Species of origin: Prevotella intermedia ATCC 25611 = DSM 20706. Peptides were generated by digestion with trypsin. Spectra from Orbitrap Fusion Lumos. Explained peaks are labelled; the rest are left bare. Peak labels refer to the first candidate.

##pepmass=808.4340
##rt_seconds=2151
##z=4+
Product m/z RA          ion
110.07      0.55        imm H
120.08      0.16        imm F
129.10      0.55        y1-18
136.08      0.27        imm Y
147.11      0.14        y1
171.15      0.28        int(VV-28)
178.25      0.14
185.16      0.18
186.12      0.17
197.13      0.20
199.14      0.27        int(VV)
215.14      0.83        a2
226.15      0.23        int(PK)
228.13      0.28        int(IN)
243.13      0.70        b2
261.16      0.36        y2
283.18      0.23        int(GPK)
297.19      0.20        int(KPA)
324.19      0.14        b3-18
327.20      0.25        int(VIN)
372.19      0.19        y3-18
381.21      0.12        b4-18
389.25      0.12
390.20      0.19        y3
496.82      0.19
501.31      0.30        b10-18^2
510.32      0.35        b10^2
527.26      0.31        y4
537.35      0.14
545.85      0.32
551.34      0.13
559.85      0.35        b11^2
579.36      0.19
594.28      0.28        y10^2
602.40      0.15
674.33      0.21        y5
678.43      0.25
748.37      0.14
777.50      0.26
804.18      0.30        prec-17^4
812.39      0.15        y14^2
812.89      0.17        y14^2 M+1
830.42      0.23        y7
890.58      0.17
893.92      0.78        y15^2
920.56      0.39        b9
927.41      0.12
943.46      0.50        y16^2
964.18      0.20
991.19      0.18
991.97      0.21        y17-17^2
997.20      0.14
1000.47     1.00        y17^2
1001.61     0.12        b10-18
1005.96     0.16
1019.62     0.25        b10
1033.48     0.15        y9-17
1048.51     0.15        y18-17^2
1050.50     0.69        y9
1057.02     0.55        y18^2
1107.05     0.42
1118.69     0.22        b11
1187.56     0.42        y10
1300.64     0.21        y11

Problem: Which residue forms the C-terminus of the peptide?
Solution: The residue is lysine (K).

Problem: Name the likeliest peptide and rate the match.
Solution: ELVGPKPAKVVINVYEGHLHGYGVFHENK
Reliability: 99%

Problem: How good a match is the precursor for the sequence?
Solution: The computed m/z is 808.4332; the error is therefore +1.0 ppm.

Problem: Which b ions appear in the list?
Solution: b2, b9, b10 and b11.

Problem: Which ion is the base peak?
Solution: m/z: 1000.47 | Ion: y17^2 | Description: the last 17 residues (NVYEGHLHGYGVFHENK), charge 2+

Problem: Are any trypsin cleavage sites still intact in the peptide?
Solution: Cleavage was missed after K9, for a total of 1.